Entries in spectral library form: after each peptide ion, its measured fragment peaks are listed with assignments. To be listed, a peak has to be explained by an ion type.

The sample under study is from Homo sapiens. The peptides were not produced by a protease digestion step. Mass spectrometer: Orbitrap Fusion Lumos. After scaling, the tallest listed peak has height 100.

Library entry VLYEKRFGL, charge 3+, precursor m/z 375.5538
912.496 / 100% = y7; 749.433 / 88% = y6; 620.390 / 47% = y5; 136.076 / 40% = imm(Y);
1025.580 / 27% = y8; 249.160 / 19% = int(LY-CO); 185.165 / 13% = a2; 731.422 / 12% = y6-H2O;
265.119 / 9% = int(YE-CO); 492.294 / 9% = y4; 132.102 / 4% = y1; 277.156 / 4% = int(LY);
293.114 / 3% = int(YE); 120.081 / 3% = imm(F); 310.699 / 3% = y5++; 189.124 / 2% = y2
ID confidence: near certain, 99%

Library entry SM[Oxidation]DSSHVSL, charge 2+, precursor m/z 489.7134
744.355 / 100% = y7; 661.227 / 62% = b6; 427.158 / 41% = int(DSSH); 219.135 / 35% = y2;
760.296 / 34% = b7; 235.075 / 28% = b2; 783.328 / 27% = b8-CH4SO; 597.228 / 25% = b6-CH4SO;
891.389 / 22% = y8; 696.296 / 21% = b7-CH4SO; 629.327 / 17% = y6; 732.301 / 17% = a7;
827.391 / 16% = y8-CH4SO; 978.422 / 15% = parent; 171.077 / 12% = b2-CH4SO; 633.232 / 11% = a6;
424.167 / 11% = b8++; 110.072 / 10% = imm(H); 726.344 / 10% = y7-H2O
ID confidence: near certain, 99%